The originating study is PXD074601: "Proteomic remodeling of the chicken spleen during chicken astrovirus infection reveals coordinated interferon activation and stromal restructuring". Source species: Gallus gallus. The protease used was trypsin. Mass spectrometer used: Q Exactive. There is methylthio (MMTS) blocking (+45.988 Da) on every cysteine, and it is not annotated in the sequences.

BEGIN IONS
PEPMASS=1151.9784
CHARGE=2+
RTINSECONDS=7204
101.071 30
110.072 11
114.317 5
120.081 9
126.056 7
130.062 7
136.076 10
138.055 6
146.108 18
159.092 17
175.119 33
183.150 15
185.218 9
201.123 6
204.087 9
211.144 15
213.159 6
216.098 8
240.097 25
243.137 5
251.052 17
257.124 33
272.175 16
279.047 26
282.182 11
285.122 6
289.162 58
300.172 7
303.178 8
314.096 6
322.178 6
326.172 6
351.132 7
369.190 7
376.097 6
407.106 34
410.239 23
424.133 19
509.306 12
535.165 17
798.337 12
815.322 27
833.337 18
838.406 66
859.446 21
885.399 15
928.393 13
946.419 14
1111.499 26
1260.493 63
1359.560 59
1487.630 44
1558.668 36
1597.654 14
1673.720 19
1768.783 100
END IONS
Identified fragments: 1768.783 = y(16), 838.406 = y(7), 1260.493 = y(11), 1359.560 = y(12), 289.162 = y(2), 1487.630 = y(13), 1558.668 = y(14), 407.106 = b(3), 175.119 = y(1), 257.124 = int QQ, 101.071 = Q immonium, 279.047 = b(2), 1111.499 = y(10), 410.239 = int QPLA, 535.165 = b(4), 251.052 = a(2), 183.150 = int PL-CO, 211.144 = int PL, 509.306 = int PLAQV, 798.337 = b(7)-H2O, 282.182 = int PLA, 136.076 = Y immonium
Putative IDs:
1. CEQQPLAQVCGTDGLTYDNR (99%)
Monoisotopic mass: 2301.9487 Da
Explained intensity: 66%
Cleavages seen: 11 of 19
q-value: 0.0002
Species: Gallus gallus
Observed mass: 2301.942 Da